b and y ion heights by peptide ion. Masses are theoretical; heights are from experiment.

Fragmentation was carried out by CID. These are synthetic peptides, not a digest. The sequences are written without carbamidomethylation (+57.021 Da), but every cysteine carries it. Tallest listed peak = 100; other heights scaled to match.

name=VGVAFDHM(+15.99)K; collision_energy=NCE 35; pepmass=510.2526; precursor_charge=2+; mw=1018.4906
|idx|Ion m/z|Rel. Int.|Ion|
|---|---|---|---|
|1|920.429|7|y8|
|2|873.392|8|b8|
|3|863.408|9|y7|
|4|764.340|100|y6|
|5|726.357|27|b7|
|6|693.302|77|y5|
|7|589.298|17|b6|
|8|546.234|33|y4|
|9|474.271|10|b5|
|10|460.718|70|y8^2|
|11|432.208|78|y7^2|
|12|431.207|38|y3|
|13|382.673|22|y6^2|
|14|347.155|8|y5^2|
|15|327.203|18|b4|
|16|294.148|30|y2|
|17|256.166|25|b3|
|18|157.097|6|b2|

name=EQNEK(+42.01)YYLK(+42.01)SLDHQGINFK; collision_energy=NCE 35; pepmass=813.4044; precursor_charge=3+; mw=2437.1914
|idx|Ion m/z|Rel. Int.|Ion|
|---|---|---|---|
|1|1158.590|1|y10|
|2|1091.052|40|y17^2|
|3|1073.016|1|b17^2|
|4|1034.031|26|y16^2|
|5|969.510|72|y15^2|
|6|884.457|100|y14^2|
|7|843.447|2|y7|
|8|802.925|57|y13^2|
|9|798.383|3|b12^2|
|10|721.394|19|y12^2|
|11|706.388|1|y6|
|12|671.299|1|b5|
|13|664.852|17|y11^2|
|14|579.799|19|y10^2|
|15|578.330|2|y5|
|16|536.283|2|y9^2|
|17|501.194|1|b4|
|18|479.741|1|y8^2|
|19|422.227|2|y7^2|
|20|408.224|1|y3|
|21|353.698|4|y6^2|

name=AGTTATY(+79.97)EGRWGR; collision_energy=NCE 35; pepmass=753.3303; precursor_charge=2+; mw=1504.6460
|idx|Ion m/z|Rel. Int.|Ion|
|---|---|---|---|
|1|1331.542|20|b12|
|2|1276.547|5|y10|
|3|1274.520|22|b11|
|4|1175.499|33|y9|
|5|1104.462|100|y8|
|6|1088.441|60|b10|
|7|1003.415|71|y7|
|8|932.340|2|b9|
|9|875.318|9|b8|
|10|760.385|26|y6|
|11|746.276|15|b7|
|12|717.812|37|y12^2|
|13|689.301|80|y11^2|
|14|666.274|10|b12^2|
|15|638.777|81|y10^2|
|16|631.342|89|y5|
|17|588.253|58|y9^2|
|18|574.321|16|y4|
|19|552.735|34|y8^2|
|20|544.724|6|b10^2|
|21|503.246|9|b6|
|22|502.211|8|y7^2|
|23|418.220|59|y3|
|24|402.198|5|b5|
|25|380.696|4|y6^2|
|26|331.161|2|b4|
|27|232.140|8|y2|
|28|230.114|2|b3|

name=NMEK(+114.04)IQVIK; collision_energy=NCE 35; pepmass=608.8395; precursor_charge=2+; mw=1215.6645
|idx|Ion m/z|Rel. Int.|Ion|
|---|---|---|---|
|1|1070.566|11|b8|
|2|971.588|12|y7|
|3|957.482|5|b7|
|4|858.414|3|b6|
|5|842.546|9|y6|
|6|730.355|5|b5|
|7|617.271|5|b4|
|8|600.408|100|y5|
|9|551.818|25|y8^2|
|10|535.787|2|b8^2|
|11|487.324|11|y4|
|12|486.298|6|y7^2|
|13|479.245|1|b7^2|
|14|375.133|5|b3|
|15|359.265|5|y3|
|16|260.197|4|y2|
|17|246.091|4|b2|
|18|244.166|1|y4^2|

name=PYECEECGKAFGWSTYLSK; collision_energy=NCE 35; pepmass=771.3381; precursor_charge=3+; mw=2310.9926
|idx|Ion m/z|Rel. Int.|Ion|
|---|---|---|---|
|1|1224.466|2|b10|
|2|1159.578|15|y10|
|3|1153.429|7|b9|
|4|1107.977|43|y18^2|
|5|1088.541|19|y9|
|6|1083.451|3|b18^2|
|7|1039.935|4|b17^2|
|8|1026.446|100|y17^2|
|9|1025.334|7|b8|
|10|983.393|4|b16^2|
|11|968.312|7|b7|
|12|961.924|45|y16^2|
|13|941.473|32|y8|
|14|901.861|4|b15^2|
|15|884.451|12|y7|
|16|881.909|7|y15^2|
|17|851.337|4|b14^2|
|18|817.388|11|y14^2|
|19|808.282|18|b6|
|20|807.821|4|b13^2|
|21|752.866|25|y13^2|
|22|714.782|7|b12^2|
|23|698.372|16|y6|
|24|686.271|10|b11^2|
|25|679.239|9|b5|
|26|672.851|11|y12^2|
|27|644.340|5|y11^2|
|28|612.737|13|b10^2|
|29|611.340|5|y5|
|30|577.218|3|b9^2|
|31|550.197|5|b4|
|32|544.774|2|y9^2|
|33|510.292|2|y4|
|34|442.729|2|y7^2|
|35|390.166|6|b3|
|36|347.229|2|y3|
|37|261.123|4|b2|
|38|234.145|2|y2|